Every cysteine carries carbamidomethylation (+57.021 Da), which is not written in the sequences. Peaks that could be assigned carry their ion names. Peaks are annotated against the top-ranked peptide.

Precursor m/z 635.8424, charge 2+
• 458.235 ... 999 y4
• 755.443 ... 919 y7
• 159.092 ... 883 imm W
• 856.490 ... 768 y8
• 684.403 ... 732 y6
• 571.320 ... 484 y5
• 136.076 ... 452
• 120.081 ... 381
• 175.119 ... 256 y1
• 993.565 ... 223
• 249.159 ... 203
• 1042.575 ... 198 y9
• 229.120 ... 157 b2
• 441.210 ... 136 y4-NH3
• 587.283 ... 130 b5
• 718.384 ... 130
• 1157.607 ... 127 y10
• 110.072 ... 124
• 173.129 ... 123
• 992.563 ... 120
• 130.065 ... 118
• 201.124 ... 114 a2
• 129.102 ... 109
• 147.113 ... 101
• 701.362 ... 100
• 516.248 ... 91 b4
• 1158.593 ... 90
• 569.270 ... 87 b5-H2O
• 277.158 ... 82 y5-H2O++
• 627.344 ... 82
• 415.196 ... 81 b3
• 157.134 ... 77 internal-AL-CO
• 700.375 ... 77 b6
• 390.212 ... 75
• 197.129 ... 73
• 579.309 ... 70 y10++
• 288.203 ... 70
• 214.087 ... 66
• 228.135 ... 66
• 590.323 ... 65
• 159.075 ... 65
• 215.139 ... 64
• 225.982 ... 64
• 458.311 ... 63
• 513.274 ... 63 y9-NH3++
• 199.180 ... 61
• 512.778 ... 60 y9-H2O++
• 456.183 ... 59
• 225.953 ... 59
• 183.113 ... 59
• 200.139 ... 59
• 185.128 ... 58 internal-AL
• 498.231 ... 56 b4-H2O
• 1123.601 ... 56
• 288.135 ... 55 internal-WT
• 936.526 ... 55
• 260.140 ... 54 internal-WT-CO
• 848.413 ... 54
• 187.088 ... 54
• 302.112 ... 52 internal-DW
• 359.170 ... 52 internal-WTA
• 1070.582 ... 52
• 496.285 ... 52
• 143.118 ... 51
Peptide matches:
1) LDWTALLPGER (0.99)
Mods: none; Elemental formula: C58H91N15O17; Bonds covered: 8 of 10; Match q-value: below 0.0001; Measured neutral mass: 1269.670 Da

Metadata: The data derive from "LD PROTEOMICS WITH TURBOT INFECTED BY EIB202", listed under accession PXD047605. Taxon: Scophthalmus maximus. Experimental condition: material: liver lipid droplets; time: 48 hours post-injection; treatment: PBS injection (control). Proteins were digested with trypsin. Recorded with HCD fragmentation (instrument: Q Exactive HF).